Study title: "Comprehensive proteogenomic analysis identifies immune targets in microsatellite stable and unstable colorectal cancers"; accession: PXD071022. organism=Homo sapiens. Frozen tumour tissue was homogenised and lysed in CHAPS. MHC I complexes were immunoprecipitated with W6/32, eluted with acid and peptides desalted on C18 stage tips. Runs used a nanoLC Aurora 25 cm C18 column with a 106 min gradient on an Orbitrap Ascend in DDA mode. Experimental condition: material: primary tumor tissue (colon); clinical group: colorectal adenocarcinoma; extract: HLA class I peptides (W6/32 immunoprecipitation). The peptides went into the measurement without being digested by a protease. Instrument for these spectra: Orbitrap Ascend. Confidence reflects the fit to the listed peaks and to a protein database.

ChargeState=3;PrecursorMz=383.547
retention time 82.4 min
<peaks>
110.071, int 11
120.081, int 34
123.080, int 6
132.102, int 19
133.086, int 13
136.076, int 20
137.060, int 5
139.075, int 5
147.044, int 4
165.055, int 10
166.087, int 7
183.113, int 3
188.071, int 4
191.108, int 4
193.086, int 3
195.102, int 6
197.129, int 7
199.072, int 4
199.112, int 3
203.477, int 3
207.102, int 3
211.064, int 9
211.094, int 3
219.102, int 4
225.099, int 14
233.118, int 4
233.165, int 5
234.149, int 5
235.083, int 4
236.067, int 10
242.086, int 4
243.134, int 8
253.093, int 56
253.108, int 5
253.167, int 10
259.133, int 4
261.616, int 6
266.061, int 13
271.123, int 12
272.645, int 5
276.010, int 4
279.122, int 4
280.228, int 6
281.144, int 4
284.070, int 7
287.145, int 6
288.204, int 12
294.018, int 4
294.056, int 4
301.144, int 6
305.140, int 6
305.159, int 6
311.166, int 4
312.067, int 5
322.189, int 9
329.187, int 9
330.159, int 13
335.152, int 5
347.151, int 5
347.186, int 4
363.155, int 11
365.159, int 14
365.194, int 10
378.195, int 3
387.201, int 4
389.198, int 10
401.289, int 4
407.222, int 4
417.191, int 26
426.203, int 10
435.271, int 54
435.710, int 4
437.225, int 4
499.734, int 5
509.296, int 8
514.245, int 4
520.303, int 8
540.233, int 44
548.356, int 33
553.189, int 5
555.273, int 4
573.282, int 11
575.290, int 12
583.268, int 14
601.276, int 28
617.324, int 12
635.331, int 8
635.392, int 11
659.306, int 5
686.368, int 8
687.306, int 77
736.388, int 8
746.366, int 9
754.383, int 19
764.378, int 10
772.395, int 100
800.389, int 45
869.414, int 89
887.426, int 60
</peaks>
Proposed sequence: MREPSLLRF
Posterior probability: 99%
Close rivals: none
Mods: none
Elemental formula: C51H85N15O13S
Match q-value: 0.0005
From protein: Ubiquitin carboxyl-terminal hydrolase 20 (USP20, Q9Y2K6)
Taxon: Homo sapiens
Order not fixed by the main ion series: R2-E3
Assignments: y3 = 435.27, imm F = 120.08, y4 = 548.36, b5 = 601.28, b3 = 417.19, b5-H2O = 583.27, b2-NH3 = 271.12, a5 = 573.28, y5 = 635.39, a3 = 389.20, y2 = 322.19, y8(2+) = 509.30, y1 = 166.09, b5(2+) = 301.14, y2-NH3 = 305.16, b4 = 514.25
Probably co-isolated: DHMRFISEL/3 at m/z 383.19, with y1 = 132.10, b2 = 253.09, b4 = 540.23, b5 = 687.31, b6 = 800.39, b7 = 887.43